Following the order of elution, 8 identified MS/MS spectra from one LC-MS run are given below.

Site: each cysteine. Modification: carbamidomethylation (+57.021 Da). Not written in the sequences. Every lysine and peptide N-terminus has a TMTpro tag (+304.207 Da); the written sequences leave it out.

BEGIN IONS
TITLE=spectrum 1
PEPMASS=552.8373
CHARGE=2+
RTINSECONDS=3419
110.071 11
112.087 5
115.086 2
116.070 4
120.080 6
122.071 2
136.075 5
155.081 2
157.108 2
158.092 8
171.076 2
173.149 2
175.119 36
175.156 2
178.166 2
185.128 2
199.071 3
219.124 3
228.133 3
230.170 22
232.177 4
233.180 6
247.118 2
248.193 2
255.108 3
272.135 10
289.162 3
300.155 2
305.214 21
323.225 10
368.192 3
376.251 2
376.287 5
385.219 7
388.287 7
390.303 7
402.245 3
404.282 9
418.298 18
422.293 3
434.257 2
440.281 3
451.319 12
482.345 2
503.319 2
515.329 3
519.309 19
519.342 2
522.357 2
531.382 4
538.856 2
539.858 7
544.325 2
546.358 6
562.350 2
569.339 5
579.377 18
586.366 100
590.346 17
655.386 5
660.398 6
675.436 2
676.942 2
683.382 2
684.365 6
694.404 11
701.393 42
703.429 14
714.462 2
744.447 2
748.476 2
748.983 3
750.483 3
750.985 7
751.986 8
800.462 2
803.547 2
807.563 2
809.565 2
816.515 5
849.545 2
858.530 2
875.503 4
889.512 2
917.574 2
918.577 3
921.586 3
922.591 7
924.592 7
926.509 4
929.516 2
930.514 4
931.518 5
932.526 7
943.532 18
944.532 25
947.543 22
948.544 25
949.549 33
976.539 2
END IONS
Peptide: VDAILNR
Estimated confidence: 99%
Not ruled out: none close
Marked peaks: imm R-NH3 112.09, y_1-H2O 157.11, y_1-NH3 158.09, y_1 175.12, y_2-NH3 272.14, y_2 289.16, internal-DAI 300.16, tag ion 305.21, a_1 376.29, y_3-NH3 385.22, y_3 402.25, b_1 404.28, y_4 515.33, b_2 519.31, prec-NH3^2 544.33, a_3 562.35, y_5-NH3 569.34, y_5 586.37, b_3 590.35, a_4 675.44, y_6-H2O 683.38, y_6-NH3 684.37, y_6 701.39, b_4 703.43, b_5 816.52

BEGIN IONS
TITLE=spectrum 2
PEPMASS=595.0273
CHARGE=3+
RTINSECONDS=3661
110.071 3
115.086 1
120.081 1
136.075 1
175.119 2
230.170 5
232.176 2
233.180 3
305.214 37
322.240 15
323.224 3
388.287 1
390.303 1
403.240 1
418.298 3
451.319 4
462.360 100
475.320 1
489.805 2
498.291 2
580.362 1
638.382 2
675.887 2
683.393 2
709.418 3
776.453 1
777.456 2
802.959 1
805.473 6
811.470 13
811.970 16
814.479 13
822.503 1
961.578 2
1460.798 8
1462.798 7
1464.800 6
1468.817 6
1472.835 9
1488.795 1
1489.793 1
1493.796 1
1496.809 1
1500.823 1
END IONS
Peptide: LGYALRPQEK
Estimated confidence: 90%
Not ruled out: none close
Marked peaks: imm Y 136.08, tag ion 305.21, a_1 390.30, y_4^2 403.24, b_1 418.30, y_1 451.32, b_2 475.32, b_6^2 489.81, y_2 580.36, b_3 638.38, y_9^2 683.39, b_4 709.42, y_4 805.47, b_5 822.50, y_5 961.58

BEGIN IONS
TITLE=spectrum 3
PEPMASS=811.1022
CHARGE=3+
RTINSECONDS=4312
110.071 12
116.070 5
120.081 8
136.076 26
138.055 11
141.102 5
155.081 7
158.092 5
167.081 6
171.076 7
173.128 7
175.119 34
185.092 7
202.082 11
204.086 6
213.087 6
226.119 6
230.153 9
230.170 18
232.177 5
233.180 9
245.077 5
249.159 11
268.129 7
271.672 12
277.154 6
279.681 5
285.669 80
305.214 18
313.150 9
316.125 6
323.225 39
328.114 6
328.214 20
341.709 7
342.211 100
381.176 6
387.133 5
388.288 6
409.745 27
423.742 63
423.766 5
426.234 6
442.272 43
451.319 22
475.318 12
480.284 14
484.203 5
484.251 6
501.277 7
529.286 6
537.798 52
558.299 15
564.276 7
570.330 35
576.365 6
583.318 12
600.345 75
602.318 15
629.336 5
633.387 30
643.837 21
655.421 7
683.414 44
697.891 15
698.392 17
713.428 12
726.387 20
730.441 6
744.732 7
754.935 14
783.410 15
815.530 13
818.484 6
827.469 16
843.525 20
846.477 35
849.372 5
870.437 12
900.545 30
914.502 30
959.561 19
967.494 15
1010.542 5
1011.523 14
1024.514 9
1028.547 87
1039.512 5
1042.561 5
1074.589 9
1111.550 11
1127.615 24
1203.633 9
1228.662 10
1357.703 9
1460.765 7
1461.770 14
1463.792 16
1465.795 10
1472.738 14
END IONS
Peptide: HQLYIDETVNSNIPTNLR
Estimated confidence: 99%
Not ruled out: none close
Marked peaks: imm H 110.07, imm Y 136.08, y_1-NH3 158.09, y_1 175.12, internal-NS 202.08, internal-DE 245.08, b_2-NH3^2 277.15, b_2^2 285.67, tag ion 305.21, internal-PTN 313.15, internal-NSN 316.13, b_3^2 342.21, b_4^2 423.74, internal-NIPT 426.23, b_1 442.27, b_5^2 480.28, b_6-NH3^2 529.29, b_6^2 537.80, b_2 570.33, y_5-NH3 583.32, y_5 600.35, b_7^2 602.32, b_8-H2O^2 643.84, a_3 655.42, b_3 683.41, y_6 713.43, a_4 818.48, y_7 827.47, b_4 846.48, y_8 914.50, b_5 959.56, y_9-H2O 1010.54, y_9-NH3 1011.52, y_9 1028.55, b_6 1074.59, y_10 1127.62, b_7 1203.63, y_11 1228.66, y_12 1357.70, y_13 1472.74

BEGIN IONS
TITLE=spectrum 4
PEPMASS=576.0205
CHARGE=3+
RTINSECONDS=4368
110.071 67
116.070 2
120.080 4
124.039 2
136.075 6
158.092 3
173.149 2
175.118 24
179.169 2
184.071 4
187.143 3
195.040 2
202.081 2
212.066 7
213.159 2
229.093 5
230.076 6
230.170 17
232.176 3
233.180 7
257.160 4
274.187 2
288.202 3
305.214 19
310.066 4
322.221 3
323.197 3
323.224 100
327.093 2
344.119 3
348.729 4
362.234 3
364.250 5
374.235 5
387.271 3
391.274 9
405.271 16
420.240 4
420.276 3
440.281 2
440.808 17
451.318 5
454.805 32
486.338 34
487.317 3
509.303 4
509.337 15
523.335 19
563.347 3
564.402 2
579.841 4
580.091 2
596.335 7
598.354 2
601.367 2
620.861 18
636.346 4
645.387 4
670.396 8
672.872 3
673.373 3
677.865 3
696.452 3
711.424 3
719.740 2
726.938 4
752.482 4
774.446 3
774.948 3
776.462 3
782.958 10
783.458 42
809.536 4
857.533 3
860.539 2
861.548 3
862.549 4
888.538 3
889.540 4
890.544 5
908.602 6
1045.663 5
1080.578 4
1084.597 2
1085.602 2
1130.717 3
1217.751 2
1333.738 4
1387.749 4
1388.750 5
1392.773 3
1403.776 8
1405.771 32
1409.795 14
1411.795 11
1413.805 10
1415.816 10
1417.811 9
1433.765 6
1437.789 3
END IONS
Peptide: GFSPKDVLVR
Estimated confidence: 99%
Not ruled out: none close
Marked peaks: imm F 120.08, y_1-NH3 158.09, y_1 175.12, y_2-NH3 257.16, y_2 274.19, tag ion 305.21, b_1 362.23, y_3 387.27, y_4 486.34, b_2 509.30, b_5^2 563.35, b_3 596.34, y_5 601.37, b_6^2 620.86, b_7^2 670.40, b_8^2 726.94, y_7 1130.72, y_8 1217.75

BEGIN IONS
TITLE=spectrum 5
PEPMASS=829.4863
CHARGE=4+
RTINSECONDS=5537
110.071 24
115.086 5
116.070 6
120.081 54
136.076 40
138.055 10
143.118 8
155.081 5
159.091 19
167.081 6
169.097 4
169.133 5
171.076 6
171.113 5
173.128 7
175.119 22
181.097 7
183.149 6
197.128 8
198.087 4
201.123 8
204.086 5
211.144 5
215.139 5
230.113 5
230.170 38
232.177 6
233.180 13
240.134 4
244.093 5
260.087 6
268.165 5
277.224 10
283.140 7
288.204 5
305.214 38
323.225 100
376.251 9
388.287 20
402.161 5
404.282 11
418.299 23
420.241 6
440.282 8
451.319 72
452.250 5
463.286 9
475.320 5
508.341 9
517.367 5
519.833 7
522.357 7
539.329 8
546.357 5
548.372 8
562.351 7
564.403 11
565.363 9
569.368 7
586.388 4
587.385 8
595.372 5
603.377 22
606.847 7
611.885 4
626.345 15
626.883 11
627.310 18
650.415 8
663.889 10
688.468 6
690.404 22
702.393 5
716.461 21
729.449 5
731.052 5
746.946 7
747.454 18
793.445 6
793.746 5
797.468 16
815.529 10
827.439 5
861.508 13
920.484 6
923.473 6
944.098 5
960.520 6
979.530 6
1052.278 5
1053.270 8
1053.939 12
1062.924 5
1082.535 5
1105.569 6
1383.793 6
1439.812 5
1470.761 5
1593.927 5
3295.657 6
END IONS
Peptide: KMGLVDQLVEPLGPGLKPPEER
Estimated confidence: 90%
Not ruled out: none close
Marked peaks: y_1 175.12, tag ion 305.21, b_4^2 519.83, b_5^2 569.37, y_8-NH3^2 606.85, b_6^2 626.88, y_5 627.31, y_9^2 663.89, b_8^2 747.45, y_12^2 797.47, b_10^2 861.51, y_10 1383.79, y_12 1593.93

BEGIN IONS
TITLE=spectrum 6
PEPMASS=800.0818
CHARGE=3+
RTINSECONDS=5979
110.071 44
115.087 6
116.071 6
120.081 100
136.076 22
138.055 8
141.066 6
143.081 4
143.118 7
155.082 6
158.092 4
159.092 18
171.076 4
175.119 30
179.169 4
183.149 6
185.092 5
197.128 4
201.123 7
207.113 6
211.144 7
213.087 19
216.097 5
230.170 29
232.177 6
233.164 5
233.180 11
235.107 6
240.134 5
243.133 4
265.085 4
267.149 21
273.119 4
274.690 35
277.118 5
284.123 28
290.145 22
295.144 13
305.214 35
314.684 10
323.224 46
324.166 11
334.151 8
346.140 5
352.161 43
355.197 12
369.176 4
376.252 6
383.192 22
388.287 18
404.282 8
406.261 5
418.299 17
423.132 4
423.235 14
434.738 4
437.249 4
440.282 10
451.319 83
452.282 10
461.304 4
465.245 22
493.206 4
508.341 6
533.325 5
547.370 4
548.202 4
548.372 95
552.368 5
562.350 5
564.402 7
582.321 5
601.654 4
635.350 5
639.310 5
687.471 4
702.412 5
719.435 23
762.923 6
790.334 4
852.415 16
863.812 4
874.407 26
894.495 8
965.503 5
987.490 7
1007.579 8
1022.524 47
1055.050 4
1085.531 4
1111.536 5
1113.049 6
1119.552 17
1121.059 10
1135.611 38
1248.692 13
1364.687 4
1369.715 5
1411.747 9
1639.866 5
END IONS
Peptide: FCFDLFQEIGKDDR
Estimated confidence: 99%
Not ruled out: none close
Marked peaks: imm F 120.08, y_1-NH3 158.09, y_1 175.12, y_2-NH3 273.12, y_2 290.15, tag ion 305.21, b_1 452.28, y_10^2 762.92, b_4 874.41, y_5 894.50, b_5 987.49, y_6 1007.58, b_12^2 1055.05, y_9 1411.75, y_11 1639.87

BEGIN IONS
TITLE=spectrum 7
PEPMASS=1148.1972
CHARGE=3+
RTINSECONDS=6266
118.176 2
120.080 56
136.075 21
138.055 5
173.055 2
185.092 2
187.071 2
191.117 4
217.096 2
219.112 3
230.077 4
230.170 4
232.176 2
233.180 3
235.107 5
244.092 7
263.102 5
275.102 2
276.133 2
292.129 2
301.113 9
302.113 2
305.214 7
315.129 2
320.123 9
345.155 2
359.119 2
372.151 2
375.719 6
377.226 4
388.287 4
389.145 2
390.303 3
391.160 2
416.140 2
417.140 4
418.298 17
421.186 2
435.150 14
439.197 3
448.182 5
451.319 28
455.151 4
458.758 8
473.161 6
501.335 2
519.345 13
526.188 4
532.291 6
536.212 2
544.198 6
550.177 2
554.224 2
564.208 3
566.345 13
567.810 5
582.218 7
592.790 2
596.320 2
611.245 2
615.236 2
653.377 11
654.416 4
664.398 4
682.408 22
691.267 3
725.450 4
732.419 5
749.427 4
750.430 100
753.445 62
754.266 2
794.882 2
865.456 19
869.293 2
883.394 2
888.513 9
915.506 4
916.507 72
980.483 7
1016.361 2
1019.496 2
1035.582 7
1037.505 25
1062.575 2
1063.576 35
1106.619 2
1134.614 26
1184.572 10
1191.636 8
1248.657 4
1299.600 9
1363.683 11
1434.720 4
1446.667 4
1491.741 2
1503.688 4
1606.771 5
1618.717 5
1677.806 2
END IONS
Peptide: LTYAYFAGGDAGDAFDGFDFGDDPSDK
Estimated confidence: 99%
Not ruled out: none close
Marked peaks: imm F 120.08, imm Y 136.08, internal-GD 173.06, internal-PS 185.09, internal-DA 187.07, internal-FA-CO 191.12, internal-FA 219.11, internal-GGD 230.08, internal-YA 235.11, internal-GDA 244.09, internal-FD 263.10, internal-FAG 276.13, internal-AGGD 301.11, tag ion 305.21, internal-AGDA 315.13, internal-FDG 320.12, internal-DAGD 359.12, y_4^2 375.72, a_1 390.30, internal-GDAF 391.16, b_1 418.30, internal-DGFD 435.15, internal-YFAG 439.20, y_1 451.32, b_2-H2O 501.34, b_2 519.35, y_2 566.35, y_8^2 592.79, y_3 653.38, a_3 654.42, b_3-H2O 664.40, b_3 682.41, a_4 725.45, y_4-H2O 732.42, y_4 750.43, b_4 753.45, y_5 865.46, y_13^2 883.39, a_5 888.51, b_5 916.51, y_6 980.48, y_7-H2O 1019.50, a_6 1035.58, y_7 1037.51, b_6 1063.58, a_7 1106.62, b_7 1134.61, y_8 1184.57, b_8 1191.64, b_9 1248.66, y_9 1299.60, b_10 1363.68, b_11 1434.72, y_10 1446.67, b_12 1491.74, y_11 1503.69, b_13 1606.77, y_12 1618.72, b_14 1677.81

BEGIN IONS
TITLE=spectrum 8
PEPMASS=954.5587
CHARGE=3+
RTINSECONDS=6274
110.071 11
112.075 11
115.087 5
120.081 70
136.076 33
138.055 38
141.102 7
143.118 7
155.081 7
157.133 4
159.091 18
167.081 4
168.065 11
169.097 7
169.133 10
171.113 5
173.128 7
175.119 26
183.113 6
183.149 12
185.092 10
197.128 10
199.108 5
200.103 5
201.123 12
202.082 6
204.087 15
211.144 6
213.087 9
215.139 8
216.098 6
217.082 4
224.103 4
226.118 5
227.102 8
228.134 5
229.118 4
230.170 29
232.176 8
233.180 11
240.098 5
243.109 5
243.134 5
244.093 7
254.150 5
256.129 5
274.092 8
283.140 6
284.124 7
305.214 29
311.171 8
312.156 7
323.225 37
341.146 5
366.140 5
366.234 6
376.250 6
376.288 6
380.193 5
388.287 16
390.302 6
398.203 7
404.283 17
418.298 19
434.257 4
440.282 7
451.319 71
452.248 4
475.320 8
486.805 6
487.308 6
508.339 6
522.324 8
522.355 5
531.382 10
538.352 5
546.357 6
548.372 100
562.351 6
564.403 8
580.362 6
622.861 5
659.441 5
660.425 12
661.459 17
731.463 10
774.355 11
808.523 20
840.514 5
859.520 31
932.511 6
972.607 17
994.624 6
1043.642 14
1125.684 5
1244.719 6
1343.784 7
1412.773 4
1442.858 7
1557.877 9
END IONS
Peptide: LLEAQIASGGVVDPVNSVFLPK
Estimated confidence: 99%
Not ruled out: none close
Marked peaks: imm F 120.08, internal-SGG 202.08, internal-ASG 216.10, tag ion 305.21, internal-PVN 311.17, internal-VDP 312.16, a_1 390.30, internal-PVNS 398.20, b_1 418.30, y_1 451.32, b_2 531.38, y_2 548.37, b_3 660.43, y_3 661.46, b_4 731.46, y_4 808.52, b_5 859.52, b_6 972.61, y_6 994.62, b_7 1043.64, b_10 1244.72, b_11 1343.78, b_12 1442.86, b_13 1557.88

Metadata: In terms of species, the sample is from Homo sapiens. Proteins were digested with trypsin. Instrument: Orbitrap Exploris 480; fragmentation: HCD.